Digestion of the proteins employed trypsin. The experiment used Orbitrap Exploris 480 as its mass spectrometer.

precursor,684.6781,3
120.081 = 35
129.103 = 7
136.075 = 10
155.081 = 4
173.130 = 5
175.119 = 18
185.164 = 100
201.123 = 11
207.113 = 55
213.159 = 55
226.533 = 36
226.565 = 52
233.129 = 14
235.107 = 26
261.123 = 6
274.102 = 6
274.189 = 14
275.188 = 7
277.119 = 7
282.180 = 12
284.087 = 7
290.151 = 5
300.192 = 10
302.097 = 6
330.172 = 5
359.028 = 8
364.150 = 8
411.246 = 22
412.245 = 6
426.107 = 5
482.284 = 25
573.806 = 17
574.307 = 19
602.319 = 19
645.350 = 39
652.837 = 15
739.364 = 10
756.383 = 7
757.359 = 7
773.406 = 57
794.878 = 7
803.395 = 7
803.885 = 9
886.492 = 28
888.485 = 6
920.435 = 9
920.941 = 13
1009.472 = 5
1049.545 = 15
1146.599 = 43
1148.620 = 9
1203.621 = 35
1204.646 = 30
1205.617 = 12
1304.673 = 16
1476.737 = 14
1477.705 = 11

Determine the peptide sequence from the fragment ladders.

A neutral mass of 2051.012 Da follows from the precursor at m/z 684.6781 with charge 3+.

Take water plus a proton (19.018) as the start and read the y series from the C-terminus:
y1 175.119: +156.101 = R
y2 274.189: +99.070 = V
y3 411.246: +137.057 = H
y4 482.284: +71.038 = A
y5 645.350: +163.066 = Y
y6 773.406: +128.056 = Q
y7 886.492: +113.086 = L/I
y8 1049.545: +163.053 = Y
y9 1146.599: +97.054 = P
y10 1203.621: +57.022 = G
y11 1304.673: +101.052 = T
y13 1476.737: +172.064 = a gap, perhaps D + G
From the final y ion to the full peptide (MH+): 575.28 = a stretch of undetermined residues

b series | from N-terminus | start H+ (1.007):
b2 213.159: +212.152 = a gap, perhaps L/I + V
b3 300.192: +87.033 = S

Between the cleavages of b 300.192 and y 1476.737, by the precursor mass: 276.10 = a gap, perhaps E + F

So far the sequence reads (212.152 Da)S(276.10 Da)(172.064 Da)TGPYLQYAHVR, with masses in place of the unread parts. Leu and Ile weigh the same, so both are written L.

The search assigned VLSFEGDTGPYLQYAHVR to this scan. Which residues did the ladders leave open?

VL accounts for the 212.152 gap (calc. 212.152).
FE accounts for the 276.10 gap (calc. 276.111).
GD accounts for the 172.064 gap (calc. 172.048).
Its calculated mass is 2051.011 Da, and the precursor gives 2051.012.

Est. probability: 99%
Matched peaks:
185.164 → a(2)+
773.406 → y(6)+
213.159 → b(2)+
207.113 → internal SF-CO
1146.599 → y(9)+
645.350 → y(5)+
120.081 → F immonium
1203.621 → y(10)+
886.492 → y(7)+
235.107 → internal SF
482.284 → y(4)+
411.246 → y(3)+
602.319 → y(10)++
574.307 → y(9)++ M+1
175.119 → y(1)+
573.806 → y(9)++
1304.673 → y(11)+
1049.545 → y(8)+
652.837 → y(11)++
233.129 → y(4)-NH3++
1476.737 → y(13)+
274.189 → y(2)+
920.941 → y(16)++ M+1
282.180 → b(3)-H2O+
201.123 → internal LS
300.192 → b(3)+
136.075 → Y immonium
920.435 → y(16)++
364.150 → internal SFE
284.087 → internal EGD-H2O
794.878 → y(14)-NH3++
277.119 → internal FE
756.383 → y(6)-NH3+
803.395 → y(14)++
302.097 → internal EGD
274.102 → internal GDT
261.123 → internal PY
173.130 → internal LS-CO
155.081 → internal GP